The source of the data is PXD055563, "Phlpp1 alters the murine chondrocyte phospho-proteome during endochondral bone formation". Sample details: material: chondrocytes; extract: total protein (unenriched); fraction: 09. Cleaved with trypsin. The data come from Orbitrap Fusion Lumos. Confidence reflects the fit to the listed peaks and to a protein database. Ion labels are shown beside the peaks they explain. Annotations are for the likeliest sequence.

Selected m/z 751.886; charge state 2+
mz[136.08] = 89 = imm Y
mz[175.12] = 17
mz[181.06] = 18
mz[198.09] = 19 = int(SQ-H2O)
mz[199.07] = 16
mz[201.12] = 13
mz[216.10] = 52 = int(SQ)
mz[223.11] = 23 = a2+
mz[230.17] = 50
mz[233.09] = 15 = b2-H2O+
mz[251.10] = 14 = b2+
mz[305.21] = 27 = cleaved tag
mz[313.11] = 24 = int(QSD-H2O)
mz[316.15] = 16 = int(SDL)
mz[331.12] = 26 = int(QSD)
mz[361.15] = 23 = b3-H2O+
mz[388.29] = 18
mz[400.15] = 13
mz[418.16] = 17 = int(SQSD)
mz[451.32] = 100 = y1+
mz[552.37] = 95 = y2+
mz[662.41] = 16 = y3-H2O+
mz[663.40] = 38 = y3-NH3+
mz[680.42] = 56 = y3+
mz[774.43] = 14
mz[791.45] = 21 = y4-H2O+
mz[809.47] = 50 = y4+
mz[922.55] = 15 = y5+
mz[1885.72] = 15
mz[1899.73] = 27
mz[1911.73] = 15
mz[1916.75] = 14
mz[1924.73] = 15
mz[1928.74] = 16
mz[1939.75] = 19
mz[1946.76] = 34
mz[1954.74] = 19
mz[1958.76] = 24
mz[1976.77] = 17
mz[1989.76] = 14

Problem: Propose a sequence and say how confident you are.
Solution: YSQSDLEQTK(+304.21) (confidence 0.99)

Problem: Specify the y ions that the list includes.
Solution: y1, y2, y3, y4 and y5.

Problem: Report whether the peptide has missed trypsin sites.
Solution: There are none.

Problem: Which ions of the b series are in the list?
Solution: b2.